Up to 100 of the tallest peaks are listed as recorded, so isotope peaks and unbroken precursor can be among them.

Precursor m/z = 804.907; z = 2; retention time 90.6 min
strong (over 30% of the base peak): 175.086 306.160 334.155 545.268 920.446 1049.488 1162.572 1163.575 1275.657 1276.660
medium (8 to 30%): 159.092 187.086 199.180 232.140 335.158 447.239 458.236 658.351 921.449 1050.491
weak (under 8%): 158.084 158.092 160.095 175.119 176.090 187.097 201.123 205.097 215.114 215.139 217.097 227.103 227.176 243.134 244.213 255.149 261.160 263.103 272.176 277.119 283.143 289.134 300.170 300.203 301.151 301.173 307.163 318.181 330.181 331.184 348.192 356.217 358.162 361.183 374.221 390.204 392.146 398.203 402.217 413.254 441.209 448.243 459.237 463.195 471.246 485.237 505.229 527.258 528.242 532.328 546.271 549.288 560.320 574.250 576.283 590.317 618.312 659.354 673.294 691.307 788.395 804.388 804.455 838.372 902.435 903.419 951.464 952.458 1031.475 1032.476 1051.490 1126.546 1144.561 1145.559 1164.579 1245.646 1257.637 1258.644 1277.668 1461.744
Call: FWLIEDFLSPEGR
Est. probability: 99%
Modified residues: none | Calculated mass: 1607.7984 Da | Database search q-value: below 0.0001 | Source protein: UDP-glucose:glycoprotein glucosyltransferase, putative (EHI_015280, C4M0W6) | Position in protein: 1033-1045 | Species: Entamoeba histolytica | Stretches of unproven order: D6-F7
Peak assignments:
* 175.119 = y1 +R
* 232.140 = y2 +G
* 361.183 = y3 +E
* 458.236 = y4 +P
* 545.268 = y5 +S
* 658.351 = y6 +L
* 920.446 = y8 +DF
* 1049.488 = y9 +E
* 1162.572 = y10 +I
* 1275.657 = y11 +L
* 1461.744 = y12 +W
* 334.155 = b2 +FW
* 447.239 = b3 +L
* 560.320 = b4 +I
* 951.464 = b7 +EDF
* 158.092 = y1-NH3
* 215.114 = y2-NH3
* 441.209 = y4-NH3
* 527.258 = y5-H2O
* 528.242 = y5-NH3
* 788.395 = y7-NH3
* 902.435 = y8-H2O
* 903.419 = y8-NH3
* 1031.475 = y9-H2O
* 1144.561 = y10-H2O
* 1257.637 = y11-H2O
* 306.160 = a2
* 532.328 = a4
* 199.180 = internal-LI-CO
* 201.123 = internal-LS
* 215.139 = internal-IE-CO
* 227.103 = internal-PE
* 227.176 = internal-LI
* 243.134 = internal-IE
* 261.160 = internal-FL
* 263.103 = internal-DF
* 272.176 = internal-WL-CO
* 300.170 = internal-WL
* 330.181 = internal-FLS-H2O
* 348.192 = internal-FLS
* 356.217 = internal-LIE
* 358.162 = internal-IED
* 392.146 = internal-EDF
* 413.254 = internal-WLI
* 471.246 = internal-LIED
* 505.229 = internal-IEDF
* 159.092 = imm(W)
* 160.095 = imm(W) 13C
* 301.173 = internal-WL 13C
* 307.163 = a2 13C
* 331.184 = internal-FLS-H2O 13C
* 335.158 = b2 13C
* 448.243 = b3 13C
* 459.237 = y4 13C
* 546.271 = y5 13C
* 659.354 = y6 13C
* 921.449 = y8 13C
* 1032.476 = y9-H2O 13C
* 1050.491 = y9 13C
* 1051.490 = y9 13C2
* 1145.559 = y10-H2O 13C
* 1163.575 = y10 13C
* 1164.579 = y10 13C2
* 1258.644 = y11-H2O 13C
* 1276.660 = y11 13C
* 1277.668 = y11 13C2

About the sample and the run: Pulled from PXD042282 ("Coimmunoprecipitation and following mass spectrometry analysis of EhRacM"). Organism(s): Entamoeba histolytica HM-1:IMSS. Conditions of this sample: strain: HM-1:IMSS; material: trophozoites; genotype: empty vector (pEhEx-HA mock); treatment: DSP crosslinking; medium: BIS medium; extract: anti-HA co-immunoprecipitation eluate. The digest was prepared with trypsin. Data were collected on Orbitrap Fusion Lumos.